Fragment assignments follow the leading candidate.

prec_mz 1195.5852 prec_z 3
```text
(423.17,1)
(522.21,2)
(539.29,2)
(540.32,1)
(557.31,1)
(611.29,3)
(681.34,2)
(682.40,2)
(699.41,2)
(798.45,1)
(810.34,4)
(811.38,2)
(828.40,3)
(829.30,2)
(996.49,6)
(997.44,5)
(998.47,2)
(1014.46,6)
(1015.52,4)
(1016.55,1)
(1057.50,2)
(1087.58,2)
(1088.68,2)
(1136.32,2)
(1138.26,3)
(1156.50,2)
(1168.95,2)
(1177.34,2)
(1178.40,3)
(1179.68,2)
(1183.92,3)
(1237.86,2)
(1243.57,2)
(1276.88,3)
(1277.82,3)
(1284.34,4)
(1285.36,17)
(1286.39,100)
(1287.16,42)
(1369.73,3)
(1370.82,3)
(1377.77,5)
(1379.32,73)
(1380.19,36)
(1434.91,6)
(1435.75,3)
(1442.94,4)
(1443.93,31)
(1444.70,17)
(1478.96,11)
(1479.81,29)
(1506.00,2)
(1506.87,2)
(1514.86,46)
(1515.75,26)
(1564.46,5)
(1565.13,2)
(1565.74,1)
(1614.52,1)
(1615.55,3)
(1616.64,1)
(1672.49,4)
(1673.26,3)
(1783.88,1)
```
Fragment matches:
b(5): 557.31
b(6)-NH3: 611.29
b(7)-H2O: 681.34
b(7): 699.41
b(8)-H2O: 810.34
b(8): 828.40
b(8) isotope: 829.30
b(9)-H2O: 996.49
b(9): 1014.46
b(9) isotope: 1015.52
y(9): 1057.50
y(17) 2+: 1087.58
y(18) 2+: 1138.26
y(20) 2+: 1237.86
y(10): 1243.57
b(22)-H2O 2+: 1284.34
y(21) 2+: 1286.39
y(22) 2+: 1379.32
y(23) 2+: 1443.93
y(24) 2+: 1478.96
y(25) 2+: 1514.86
y(26) 2+: 1564.46
y(28) 2+: 1672.49
Peptide: QIDTVAAEWPAQTNYLYLTYWGTTHDLTFR(+10.01) (99%)
Mods: a heavy SILAC label on R30
Formula: C160[13C]6H236N36[15N]4O49
Precursor mass error: +1.4 ppm
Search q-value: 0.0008
From protein: Multifunctional protein CAD (CAD, P27708)
Location: 902-931
Measured neutral mass: 3583.734 Da
Order taken from the database: Q1-I2, D3-T4, A11-Q12, N14-Y20, G22-R30

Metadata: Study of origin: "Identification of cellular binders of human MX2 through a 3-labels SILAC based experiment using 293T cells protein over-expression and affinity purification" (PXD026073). The sample was obtained from Homo sapiens. The digesting enzyme was trypsin. Instrument used: LTQ Orbitrap Velos. Low-resolution MS/MS; allow 0.5 m/z on fragment masses.